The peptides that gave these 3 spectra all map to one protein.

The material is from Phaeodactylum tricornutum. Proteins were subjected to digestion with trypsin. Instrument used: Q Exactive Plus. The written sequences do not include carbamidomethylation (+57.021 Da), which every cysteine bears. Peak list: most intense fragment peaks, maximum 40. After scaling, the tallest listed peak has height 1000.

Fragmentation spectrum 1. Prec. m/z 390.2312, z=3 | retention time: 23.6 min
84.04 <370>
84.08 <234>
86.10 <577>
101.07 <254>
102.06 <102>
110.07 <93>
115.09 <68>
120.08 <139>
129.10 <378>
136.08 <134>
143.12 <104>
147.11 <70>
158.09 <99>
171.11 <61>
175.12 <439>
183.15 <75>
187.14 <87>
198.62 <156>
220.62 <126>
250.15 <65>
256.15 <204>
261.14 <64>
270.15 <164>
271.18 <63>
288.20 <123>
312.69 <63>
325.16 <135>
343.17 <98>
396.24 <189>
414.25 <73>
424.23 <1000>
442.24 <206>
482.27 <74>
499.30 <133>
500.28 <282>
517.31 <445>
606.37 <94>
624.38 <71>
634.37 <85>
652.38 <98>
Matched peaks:
84.04 → immonium E-H2O
86.10 → immonium L/I
101.07 → immonium Q
102.06 → a1
158.09 → y1-NH3
175.12 → y1
250.15 → y4-H2O^2
261.14 → b5-H2O^2
270.15 → b5^2
271.18 → y2-NH3
288.20 → y2
325.16 → b3-H2O
343.17 → b3
414.25 → a4
424.23 → b4-H2O
442.24 → b4
499.30 → y4-H2O
500.28 → y4-NH3
517.31 → y4
624.38 → a6
634.37 → b6-H2O
652.38 → b6
Call: EGRVPLQTLR
Assignment confidence: 99%

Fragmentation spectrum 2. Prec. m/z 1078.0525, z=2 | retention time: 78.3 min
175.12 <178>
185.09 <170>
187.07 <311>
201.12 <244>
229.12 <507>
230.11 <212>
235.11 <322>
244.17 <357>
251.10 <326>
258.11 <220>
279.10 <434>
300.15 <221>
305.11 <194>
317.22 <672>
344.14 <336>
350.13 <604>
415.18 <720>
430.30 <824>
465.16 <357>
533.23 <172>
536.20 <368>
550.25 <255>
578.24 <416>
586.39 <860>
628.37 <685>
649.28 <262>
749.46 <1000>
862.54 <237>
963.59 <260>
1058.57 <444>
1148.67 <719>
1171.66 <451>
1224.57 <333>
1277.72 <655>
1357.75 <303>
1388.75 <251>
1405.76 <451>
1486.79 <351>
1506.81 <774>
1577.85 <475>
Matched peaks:
187.07 → b2
201.12 → int DI-CO
229.12 → int DI
230.11 → int TQ
235.11 → int YA
251.10 → int DY-CO
258.11 → int QE
279.10 → int DY
300.15 → b3
317.22 → y3
344.14 → int DID
350.13 → int DYA
415.18 → b4
430.30 → y4
550.25 → a5
578.24 → b5
586.39 → y6
649.28 → b6
749.46 → y7
862.54 → y8
963.59 → y9
1148.67 → y11
1277.72 → y12
1388.75 → y13-NH3
1405.76 → y13
1506.81 → y14
1577.85 → y15
Call: ADIDYATQEANTIYGVLGIK
Assignment confidence: 99%

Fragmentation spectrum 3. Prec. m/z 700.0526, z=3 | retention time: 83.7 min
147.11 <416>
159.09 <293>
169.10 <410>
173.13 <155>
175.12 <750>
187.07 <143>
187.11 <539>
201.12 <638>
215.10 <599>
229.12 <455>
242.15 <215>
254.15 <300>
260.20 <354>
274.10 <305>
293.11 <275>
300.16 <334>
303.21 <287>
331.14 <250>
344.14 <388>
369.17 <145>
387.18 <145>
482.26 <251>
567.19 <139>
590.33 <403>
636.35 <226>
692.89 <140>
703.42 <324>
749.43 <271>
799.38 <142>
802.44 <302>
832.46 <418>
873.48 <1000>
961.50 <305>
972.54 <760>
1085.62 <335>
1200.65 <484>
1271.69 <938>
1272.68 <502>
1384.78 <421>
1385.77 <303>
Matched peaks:
173.13 → int SL-CO
175.12 → y1
187.07 → int DA
187.11 → a2
201.12 → int SL
215.10 → b2
229.12 → int DL
242.15 → int QL
274.10 → int DAS
300.16 → int LDA
303.21 → y2
344.14 → int DLD
387.18 → int LDAS
636.35 → y11^2
692.89 → y12^2
749.43 → y13^2
802.44 → y6
873.48 → y7
972.54 → y8
1085.62 → y9
1200.65 → y10
1271.69 → y11
1384.78 → y12
Call: VDLDASLLADLVAEQLEKR
Assignment confidence: 99%

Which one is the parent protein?
Small ribosomal subunit protein uS3c (rps3, A0T0I5).

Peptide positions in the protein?
VDLDASLLADLVAEQLEKR (113-131), EGRVPLQTLR (174-183), ADIDYATQEANTIYGVLGIK (184-203).

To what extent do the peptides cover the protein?
They cover 23% of the protein, 49 of its 214 residues.